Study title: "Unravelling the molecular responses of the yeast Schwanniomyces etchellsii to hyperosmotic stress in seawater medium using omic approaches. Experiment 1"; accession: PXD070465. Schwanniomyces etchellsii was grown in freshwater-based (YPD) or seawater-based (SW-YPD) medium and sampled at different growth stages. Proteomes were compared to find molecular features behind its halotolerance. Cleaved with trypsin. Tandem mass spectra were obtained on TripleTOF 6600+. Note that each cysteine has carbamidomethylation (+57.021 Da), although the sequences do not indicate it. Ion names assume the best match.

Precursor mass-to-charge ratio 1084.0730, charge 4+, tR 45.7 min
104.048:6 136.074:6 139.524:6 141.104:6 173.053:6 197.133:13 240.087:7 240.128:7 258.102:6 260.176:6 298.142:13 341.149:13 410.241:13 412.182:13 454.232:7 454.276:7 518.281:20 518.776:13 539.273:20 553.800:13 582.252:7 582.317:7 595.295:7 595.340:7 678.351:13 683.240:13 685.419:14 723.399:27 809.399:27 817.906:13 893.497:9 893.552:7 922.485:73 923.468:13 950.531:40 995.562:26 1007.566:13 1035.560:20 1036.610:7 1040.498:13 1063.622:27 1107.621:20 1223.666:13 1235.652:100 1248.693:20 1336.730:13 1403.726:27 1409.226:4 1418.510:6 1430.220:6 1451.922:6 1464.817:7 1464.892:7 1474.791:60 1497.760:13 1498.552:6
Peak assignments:
136.07	Imm-Y
410.24	y7-NH3++
412.18	internal PENA
518.28	b9++
553.80	b10++
678.35	b6+
723.40	y6+
809.40	b7+
817.91	y15++
893.50	y8+
922.49	b8+
950.53	y9+
1007.57	a9+
1035.56	b9+
1063.62	y10+
1235.65	b11+
1248.69	y12+
1403.73	b13+
1409.23	y25++
1430.22	b25++
1474.79	y14+
Interpretation: RVTYASMLLAEPAIQEPVFLVEIQCPENAIGGIYSVLNK
Posterior probability: 0.90
Theoretical neutral mass: 4332.2538 Da
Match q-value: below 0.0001
Precursor neutral mass: 4332.263 Da
Residues whose order the peaks leave open: R1-S6, P12-A13, Q15-Q24, P26-E27, N28-A29, G32-I33, Y34-K39